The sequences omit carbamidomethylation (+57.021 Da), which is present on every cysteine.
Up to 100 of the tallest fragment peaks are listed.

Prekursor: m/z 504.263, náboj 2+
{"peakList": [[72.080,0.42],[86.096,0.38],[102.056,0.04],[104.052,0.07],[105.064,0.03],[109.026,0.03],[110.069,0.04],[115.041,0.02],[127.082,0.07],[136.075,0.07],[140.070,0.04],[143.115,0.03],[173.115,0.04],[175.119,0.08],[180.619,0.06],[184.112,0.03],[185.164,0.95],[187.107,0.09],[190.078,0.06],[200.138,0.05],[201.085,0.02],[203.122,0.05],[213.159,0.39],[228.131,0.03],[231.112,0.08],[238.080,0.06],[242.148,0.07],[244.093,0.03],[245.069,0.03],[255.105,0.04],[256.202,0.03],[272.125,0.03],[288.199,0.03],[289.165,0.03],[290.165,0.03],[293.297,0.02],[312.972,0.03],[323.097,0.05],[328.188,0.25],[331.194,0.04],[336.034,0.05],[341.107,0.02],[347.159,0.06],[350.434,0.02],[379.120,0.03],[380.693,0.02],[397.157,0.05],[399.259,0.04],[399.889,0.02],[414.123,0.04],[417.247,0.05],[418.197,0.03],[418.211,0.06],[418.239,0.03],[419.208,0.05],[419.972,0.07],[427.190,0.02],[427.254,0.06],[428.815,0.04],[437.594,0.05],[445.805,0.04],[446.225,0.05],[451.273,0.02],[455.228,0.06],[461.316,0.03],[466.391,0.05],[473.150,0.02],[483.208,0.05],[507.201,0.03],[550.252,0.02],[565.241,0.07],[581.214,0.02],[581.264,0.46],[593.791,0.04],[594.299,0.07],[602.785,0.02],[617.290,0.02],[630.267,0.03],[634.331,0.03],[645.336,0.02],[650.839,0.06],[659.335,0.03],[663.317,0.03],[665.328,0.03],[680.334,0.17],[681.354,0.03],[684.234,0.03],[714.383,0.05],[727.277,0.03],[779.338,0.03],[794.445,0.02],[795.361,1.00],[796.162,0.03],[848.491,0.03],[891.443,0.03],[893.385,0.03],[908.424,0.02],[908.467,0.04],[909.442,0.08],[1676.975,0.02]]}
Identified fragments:
y1	175.119
y2	289.165
y3	418.211
y4	581.264
y5	680.334
y6	795.361
b2	213.159
b3	328.188
b4	427.254
y5-NH3	663.317
a2	185.164
a4	399.259
int. EN	244.093
imm(V)	72.080
imm(L/I)	86.096
imm(E)	102.056
imm(Y)	136.075
Top candidate: VLDVYENR [secure]
Modified residues: none; Formula: C44H70N12O15; Theoretical neutral mass: 1006.5084 Da; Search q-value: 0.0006

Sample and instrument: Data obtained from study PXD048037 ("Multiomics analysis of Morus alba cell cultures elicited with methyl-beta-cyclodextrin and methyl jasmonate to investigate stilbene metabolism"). The sample under study is from Morus alba. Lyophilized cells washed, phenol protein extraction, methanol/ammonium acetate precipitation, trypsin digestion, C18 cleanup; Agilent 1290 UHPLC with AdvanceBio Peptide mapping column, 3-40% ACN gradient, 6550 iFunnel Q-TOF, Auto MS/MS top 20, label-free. Recorded for this sample: material: suspension culture cells; extract: total protein, phenol extraction, tryptic digest. Digestion enzyme: trypsin. MS instrument: 6550 iFunnel Q-TOF LC/MS | fragmentation: CID.